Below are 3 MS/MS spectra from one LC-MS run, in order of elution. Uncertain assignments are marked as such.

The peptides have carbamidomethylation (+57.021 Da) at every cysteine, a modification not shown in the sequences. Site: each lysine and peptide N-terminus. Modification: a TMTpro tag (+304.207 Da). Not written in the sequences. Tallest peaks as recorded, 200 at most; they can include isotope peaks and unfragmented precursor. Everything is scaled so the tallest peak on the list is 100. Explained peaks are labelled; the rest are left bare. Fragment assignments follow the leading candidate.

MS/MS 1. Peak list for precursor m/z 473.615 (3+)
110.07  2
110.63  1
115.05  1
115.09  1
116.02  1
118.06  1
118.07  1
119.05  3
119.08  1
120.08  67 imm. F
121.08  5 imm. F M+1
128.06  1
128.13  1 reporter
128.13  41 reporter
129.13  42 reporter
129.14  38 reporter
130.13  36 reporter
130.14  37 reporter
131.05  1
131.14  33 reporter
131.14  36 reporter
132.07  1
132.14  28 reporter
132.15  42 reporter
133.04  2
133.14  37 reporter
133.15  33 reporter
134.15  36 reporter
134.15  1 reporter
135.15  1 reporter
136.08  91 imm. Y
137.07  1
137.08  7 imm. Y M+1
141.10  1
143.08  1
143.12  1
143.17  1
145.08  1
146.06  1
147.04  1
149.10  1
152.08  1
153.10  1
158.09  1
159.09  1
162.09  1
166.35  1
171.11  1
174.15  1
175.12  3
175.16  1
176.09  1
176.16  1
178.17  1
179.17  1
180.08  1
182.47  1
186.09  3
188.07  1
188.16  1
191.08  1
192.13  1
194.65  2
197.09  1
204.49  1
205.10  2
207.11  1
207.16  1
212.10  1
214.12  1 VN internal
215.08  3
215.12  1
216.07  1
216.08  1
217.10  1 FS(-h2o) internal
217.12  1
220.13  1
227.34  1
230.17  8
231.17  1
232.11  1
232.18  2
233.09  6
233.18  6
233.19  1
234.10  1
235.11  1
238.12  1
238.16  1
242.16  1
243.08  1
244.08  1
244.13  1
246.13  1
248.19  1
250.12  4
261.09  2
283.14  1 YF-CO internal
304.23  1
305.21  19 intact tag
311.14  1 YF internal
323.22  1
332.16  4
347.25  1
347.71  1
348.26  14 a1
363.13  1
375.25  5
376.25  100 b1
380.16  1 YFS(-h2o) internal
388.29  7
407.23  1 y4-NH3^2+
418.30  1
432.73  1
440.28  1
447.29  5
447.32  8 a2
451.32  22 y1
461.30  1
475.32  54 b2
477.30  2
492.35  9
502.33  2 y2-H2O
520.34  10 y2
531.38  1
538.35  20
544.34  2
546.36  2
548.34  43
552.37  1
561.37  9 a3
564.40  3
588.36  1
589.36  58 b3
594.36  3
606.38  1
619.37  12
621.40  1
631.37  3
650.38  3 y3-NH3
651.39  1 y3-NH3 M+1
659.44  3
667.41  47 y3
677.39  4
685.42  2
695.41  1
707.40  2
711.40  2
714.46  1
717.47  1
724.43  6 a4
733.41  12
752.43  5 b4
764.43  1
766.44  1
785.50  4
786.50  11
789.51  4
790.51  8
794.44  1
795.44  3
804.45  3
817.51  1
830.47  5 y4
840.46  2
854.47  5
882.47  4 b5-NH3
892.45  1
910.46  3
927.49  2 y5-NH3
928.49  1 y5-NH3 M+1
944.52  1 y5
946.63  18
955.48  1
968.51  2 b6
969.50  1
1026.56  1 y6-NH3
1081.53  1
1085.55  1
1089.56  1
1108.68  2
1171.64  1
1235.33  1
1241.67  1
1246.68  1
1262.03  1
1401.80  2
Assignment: AVNYFS(-h2o)K, probability 85%

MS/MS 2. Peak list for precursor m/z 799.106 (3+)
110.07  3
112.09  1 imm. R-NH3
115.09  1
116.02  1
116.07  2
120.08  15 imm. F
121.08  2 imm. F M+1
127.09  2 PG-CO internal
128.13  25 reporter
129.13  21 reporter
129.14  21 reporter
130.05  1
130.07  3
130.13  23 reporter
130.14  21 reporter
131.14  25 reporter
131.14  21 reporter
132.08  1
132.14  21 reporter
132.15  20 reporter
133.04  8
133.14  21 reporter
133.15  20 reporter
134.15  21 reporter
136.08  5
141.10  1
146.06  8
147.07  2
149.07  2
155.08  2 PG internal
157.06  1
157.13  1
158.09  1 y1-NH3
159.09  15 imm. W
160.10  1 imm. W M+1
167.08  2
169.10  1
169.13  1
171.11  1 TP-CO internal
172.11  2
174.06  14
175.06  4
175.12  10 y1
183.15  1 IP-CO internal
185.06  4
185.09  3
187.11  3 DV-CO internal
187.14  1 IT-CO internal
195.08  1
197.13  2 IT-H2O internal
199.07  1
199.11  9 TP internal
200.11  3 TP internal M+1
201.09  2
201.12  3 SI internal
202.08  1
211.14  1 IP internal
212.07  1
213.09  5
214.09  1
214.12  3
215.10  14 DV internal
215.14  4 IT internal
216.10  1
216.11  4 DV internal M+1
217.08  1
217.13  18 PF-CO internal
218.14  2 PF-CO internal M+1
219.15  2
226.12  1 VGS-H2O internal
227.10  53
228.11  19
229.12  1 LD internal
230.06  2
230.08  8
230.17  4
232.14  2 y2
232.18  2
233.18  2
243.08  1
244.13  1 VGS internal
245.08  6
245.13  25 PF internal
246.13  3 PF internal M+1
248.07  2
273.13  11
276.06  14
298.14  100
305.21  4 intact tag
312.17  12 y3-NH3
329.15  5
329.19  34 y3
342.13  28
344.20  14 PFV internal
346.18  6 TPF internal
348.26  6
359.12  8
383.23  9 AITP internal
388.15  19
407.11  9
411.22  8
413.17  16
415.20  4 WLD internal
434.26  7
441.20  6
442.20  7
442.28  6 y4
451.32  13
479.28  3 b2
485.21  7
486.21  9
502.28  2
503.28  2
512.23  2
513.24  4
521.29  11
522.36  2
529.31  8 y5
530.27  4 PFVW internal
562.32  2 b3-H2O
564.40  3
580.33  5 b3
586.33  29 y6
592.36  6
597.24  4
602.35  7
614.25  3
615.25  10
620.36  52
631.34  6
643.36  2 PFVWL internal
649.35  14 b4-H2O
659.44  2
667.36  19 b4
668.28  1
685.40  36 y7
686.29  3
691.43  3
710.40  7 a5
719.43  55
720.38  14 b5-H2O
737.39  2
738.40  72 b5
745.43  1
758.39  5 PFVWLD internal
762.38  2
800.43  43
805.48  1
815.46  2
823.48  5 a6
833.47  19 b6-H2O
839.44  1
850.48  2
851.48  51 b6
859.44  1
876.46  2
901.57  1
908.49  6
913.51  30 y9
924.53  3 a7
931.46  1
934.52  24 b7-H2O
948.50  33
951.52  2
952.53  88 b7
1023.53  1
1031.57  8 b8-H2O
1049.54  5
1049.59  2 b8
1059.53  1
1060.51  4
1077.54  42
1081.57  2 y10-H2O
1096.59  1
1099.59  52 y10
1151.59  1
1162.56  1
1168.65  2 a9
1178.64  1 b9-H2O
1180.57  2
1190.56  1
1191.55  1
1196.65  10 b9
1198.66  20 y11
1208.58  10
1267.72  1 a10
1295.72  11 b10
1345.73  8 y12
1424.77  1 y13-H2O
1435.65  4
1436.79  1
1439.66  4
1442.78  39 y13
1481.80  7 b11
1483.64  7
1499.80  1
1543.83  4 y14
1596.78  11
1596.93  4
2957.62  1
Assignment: SSTSAITPFVWLDVGSIPGR via the M+1 peak, probability 99%

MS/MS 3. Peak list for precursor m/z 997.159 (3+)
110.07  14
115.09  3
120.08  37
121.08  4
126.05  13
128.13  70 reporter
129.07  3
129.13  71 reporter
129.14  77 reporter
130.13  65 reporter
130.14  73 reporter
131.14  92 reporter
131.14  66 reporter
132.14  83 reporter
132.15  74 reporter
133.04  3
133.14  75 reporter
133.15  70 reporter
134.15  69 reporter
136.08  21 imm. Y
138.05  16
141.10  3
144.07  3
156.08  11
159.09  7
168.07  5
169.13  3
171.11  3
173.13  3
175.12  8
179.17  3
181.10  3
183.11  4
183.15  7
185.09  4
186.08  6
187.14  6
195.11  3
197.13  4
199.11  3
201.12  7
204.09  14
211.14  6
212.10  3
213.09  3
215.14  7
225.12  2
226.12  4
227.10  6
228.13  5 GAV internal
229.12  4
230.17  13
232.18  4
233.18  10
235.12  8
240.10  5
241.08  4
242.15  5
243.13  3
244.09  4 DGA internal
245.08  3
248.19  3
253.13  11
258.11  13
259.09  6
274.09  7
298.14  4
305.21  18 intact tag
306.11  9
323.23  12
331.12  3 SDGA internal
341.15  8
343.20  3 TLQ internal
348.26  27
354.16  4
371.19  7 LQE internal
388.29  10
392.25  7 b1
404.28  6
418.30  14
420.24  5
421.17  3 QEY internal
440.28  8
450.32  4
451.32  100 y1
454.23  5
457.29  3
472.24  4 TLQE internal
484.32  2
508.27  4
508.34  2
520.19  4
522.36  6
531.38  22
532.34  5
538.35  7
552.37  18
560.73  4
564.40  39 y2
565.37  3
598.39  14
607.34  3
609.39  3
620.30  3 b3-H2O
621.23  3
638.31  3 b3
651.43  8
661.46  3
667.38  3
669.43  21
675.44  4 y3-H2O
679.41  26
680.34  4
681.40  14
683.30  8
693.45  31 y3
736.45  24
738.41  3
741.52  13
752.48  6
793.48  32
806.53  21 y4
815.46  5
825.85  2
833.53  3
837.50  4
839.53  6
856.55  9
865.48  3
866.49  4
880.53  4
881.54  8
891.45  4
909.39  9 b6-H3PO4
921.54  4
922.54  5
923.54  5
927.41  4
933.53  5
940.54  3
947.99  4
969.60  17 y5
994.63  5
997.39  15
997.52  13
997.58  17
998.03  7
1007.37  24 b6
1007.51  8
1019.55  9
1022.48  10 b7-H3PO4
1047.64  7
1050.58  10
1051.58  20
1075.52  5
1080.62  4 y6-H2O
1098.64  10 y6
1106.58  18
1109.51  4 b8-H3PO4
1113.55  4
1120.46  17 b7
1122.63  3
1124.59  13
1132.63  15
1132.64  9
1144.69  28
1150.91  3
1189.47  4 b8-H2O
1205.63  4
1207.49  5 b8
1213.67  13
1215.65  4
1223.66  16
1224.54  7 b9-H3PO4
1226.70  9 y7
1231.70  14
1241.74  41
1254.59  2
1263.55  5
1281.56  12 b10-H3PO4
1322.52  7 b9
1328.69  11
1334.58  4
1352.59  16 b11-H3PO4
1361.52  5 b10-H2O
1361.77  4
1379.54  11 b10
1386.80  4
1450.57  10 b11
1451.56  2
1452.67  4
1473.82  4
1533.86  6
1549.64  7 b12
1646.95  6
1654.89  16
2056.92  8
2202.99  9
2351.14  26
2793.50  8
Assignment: SMDS(ph)SDLSDGAVTLQEYLELK, probability 60%; alternatively SMDSS(ph)DLSDGAVTLQEYLELK, probability 35%
The site of the modification is ambiguous.

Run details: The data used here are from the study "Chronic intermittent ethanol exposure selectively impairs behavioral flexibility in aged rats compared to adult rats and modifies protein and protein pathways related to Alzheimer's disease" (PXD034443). The sample derives from Rattus norvegicus. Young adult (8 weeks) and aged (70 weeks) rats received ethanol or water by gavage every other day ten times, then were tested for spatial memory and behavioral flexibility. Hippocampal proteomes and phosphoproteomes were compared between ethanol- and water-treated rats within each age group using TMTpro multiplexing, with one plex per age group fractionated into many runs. Sample conditions: material: hippocampus; time: aged (70 weeks old at start); tmt mix: ethanol gavage and water gavage rats; fraction: 16. Digest: trypsin. What were the spectra measured on? Q Exactive HF.